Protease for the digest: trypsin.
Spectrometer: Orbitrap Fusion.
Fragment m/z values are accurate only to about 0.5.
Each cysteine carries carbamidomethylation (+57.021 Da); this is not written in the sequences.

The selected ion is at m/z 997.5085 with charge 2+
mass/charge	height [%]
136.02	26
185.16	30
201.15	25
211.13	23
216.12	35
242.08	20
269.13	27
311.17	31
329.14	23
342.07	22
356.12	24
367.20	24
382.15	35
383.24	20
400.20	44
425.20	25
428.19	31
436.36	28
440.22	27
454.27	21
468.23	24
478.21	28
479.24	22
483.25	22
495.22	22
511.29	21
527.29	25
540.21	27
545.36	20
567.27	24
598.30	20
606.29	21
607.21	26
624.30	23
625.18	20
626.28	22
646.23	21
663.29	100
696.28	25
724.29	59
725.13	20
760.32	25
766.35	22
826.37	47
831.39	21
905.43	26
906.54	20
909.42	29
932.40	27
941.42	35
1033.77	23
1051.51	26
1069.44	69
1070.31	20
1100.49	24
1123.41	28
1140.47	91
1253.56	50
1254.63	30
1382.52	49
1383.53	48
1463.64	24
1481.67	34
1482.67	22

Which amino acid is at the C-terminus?
Lysine, written K.

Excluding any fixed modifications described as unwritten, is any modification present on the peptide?
None.

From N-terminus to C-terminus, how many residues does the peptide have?
The peptide is 18 residues long.

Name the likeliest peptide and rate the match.
LANTLVELAENYGQTTEK (0.99)

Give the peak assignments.
y6 (663.29) | y10 (1140.47) | y9 (1069.44) | b7-NH3 (724.29) | y11 (1253.56) | y12 (1382.52) | y12 isotope (1383.53) | y7 (826.37) | b4 (400.20) | b4-H2O (382.15) | y17^2+ (941.42) | y13 (1481.67) | y11 isotope (1254.63) | b2 (185.16) | y10-NH3 (1123.41) | y4 (478.21) | imm. Y (136.02) | y16^2+ (905.43) | y13-H2O (1463.64) | y13 isotope (1482.67) | b5-H2O (495.22) | y5 (606.29) | y6-NH3 (646.23) | y9 isotope (1070.31) | b7-NH3 isotope (725.13)

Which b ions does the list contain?
b2 and b4.

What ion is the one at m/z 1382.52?
The m/z 1382.52 peak is y12, meaning the last 12 residues (ELAENYGQTTEK), charge 1+.

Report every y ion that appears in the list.
y4, y5, y6, y7, y9, y10, y11, y12, y13, y16 and y17.

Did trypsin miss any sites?
Zero missed sites.